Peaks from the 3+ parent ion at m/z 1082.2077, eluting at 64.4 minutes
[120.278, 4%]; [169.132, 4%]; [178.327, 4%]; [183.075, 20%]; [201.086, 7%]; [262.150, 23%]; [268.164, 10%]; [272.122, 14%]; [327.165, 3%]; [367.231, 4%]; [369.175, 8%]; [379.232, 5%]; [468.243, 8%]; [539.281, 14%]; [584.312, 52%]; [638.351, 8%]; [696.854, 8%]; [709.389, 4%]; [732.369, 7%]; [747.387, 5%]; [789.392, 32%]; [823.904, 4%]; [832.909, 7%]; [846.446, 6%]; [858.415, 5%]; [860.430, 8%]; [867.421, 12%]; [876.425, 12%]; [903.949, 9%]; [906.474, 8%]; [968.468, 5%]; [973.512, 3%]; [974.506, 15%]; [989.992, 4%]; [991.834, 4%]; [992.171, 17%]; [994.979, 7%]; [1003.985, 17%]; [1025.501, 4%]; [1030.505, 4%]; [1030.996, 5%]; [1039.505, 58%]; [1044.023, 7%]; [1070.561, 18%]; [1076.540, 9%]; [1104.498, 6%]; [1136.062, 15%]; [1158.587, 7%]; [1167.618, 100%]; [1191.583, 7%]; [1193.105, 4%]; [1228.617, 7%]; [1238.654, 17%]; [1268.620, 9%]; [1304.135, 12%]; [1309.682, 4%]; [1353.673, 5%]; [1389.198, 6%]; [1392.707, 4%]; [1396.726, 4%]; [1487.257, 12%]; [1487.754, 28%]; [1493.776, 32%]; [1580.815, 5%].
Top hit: [Acetyl]-SAAPVAVAHQPSPHANSSPSAAPPLAPAMLDSR [confident, 99%]
Modifications: acetylation on the N-terminus | Precursor mass error: -2.5 ppm | Explained intensity: 92% | Backbone bonds with an ion: 23 of 32 | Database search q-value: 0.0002 | Protein's organism: Rhodotorula toruloides
Assigned peaks: 1167.618 [y11] | 1039.505 [b22²⁺] | 584.312 [y11²⁺] | 1493.776 [y15] | 789.392 [y7] | 1487.754 [y30²⁺ 13C] | 262.150 [y2] | 183.075 [b2-H2O] | 1070.561 [y10] | 1238.654 [y12] | 1003.985 [b21²⁺] | 974.506 [b10] | 1136.062 [y23²⁺] | 272.122 [b3] | 539.281 [b6] | 867.421 [b18-H2O²⁺] | 1487.257 [y30²⁺] | 1304.135 [y26²⁺] | 876.425 [b18²⁺] | 268.164 [internal APV] | 1268.620 [y25²⁺] | 1076.540 [precursor-NH3³⁺] | 696.854 [b14²⁺] | 638.351 [b7] | 468.243 [b5] | 860.430 [y8] | 369.175 [b4] | 1191.583 [y24-NH3²⁺] | 201.086 [b2] | 1158.587 [b12] | 832.909 [b17²⁺] | 1044.023 [y21²⁺] | 1228.617 [b26²⁺] | 994.979 [b21-H2O²⁺] | 732.369 [b15²⁺] | 846.446 [b9] | 1389.198 [y28²⁺] | 379.232 [internal APPL] | 968.468 [b20²⁺] | 1353.673 [y27²⁺] | 1030.996 [b22-NH3²⁺] | 1580.815 [y16] | 747.387 [y15²⁺] | 1309.682 [y13] | 991.834 [y30³⁺] | 1193.105 [b25²⁺] | 1396.726 [y14] | 367.231 [internal PVAV] | 709.389 [b8] | 823.904 [b17-H2O²⁺] | 1392.707 [b14] | 1030.505 [b22-H2O²⁺] | 973.512 [y9] | 327.165 [internal PSAA]

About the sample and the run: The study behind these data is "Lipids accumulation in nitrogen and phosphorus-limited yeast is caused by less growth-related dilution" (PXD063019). Species listed for the study: Yarrowia lipolytica and Rhodotorula toruloides. Experimental condition: strain: IFO0880; material: cells; method: label-free data-dependent acquisition, Orbitrap Fusion Lumos. Digestion: trypsin. Fragmentation used: HCD.